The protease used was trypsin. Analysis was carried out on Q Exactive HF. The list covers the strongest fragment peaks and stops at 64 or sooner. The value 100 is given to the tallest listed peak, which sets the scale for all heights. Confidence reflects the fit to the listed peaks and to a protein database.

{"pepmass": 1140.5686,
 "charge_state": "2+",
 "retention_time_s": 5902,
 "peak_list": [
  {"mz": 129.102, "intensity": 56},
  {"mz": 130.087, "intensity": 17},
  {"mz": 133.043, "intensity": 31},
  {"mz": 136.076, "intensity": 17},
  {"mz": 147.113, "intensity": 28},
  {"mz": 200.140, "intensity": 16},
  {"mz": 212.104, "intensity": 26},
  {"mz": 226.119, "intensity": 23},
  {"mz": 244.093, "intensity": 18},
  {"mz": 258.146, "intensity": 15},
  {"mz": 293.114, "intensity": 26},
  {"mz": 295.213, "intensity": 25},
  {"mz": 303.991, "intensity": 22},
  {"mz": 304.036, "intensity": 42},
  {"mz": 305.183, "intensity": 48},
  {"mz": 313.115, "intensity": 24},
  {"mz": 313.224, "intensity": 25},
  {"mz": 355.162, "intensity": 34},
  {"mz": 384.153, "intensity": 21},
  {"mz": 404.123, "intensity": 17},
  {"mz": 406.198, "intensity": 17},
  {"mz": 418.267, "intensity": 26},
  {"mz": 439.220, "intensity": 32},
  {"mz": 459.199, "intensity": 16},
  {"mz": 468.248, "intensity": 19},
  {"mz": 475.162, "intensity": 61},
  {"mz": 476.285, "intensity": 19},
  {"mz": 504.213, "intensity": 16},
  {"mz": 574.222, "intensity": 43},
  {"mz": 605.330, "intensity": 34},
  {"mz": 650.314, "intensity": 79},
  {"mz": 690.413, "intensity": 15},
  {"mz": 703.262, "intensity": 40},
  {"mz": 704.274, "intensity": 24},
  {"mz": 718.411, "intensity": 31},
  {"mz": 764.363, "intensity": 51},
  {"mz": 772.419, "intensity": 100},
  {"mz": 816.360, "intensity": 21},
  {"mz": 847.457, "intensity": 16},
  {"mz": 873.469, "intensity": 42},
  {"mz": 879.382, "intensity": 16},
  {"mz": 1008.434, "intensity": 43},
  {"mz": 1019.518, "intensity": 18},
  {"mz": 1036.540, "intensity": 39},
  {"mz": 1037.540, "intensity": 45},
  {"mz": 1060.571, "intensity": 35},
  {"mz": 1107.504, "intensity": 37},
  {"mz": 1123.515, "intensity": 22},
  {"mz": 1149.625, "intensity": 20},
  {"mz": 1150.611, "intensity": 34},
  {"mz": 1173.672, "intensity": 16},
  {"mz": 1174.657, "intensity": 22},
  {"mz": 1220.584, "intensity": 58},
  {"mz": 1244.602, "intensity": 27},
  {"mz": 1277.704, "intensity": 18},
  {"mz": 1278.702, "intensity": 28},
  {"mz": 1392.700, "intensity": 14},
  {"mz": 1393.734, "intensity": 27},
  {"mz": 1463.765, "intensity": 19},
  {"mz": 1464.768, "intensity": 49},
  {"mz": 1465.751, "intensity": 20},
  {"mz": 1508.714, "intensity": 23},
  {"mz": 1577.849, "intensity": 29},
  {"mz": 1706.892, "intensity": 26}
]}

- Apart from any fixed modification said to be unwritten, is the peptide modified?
  No.

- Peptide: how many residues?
  It contains 19 residues.

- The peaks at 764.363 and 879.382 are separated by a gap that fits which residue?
  A difference of 115.019 is observed; it matches aspartate (D), residue mass 115.027.

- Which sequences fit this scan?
  KAIYEIENVLVEDNPNYEK
How sure: strong, 90%
Not ruled out: none

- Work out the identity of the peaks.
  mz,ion
147.11,y1
439.22,y3
650.31,y5
764.36,y6
879.38,y7
1008.43,y8
1107.50,y9
1220.58,y10
200.14,b2
313.22,b3
476.29,b4
605.33,b5
718.41,b6
847.46,b7
1060.57,b9
1173.67,b10
129.10,y1-H2O
130.09,y1-NH3
258.15,y2-H2O
295.21,b3-H2O
406.20,IYE internal
504.21,PNYE internal
136.08,imm. Y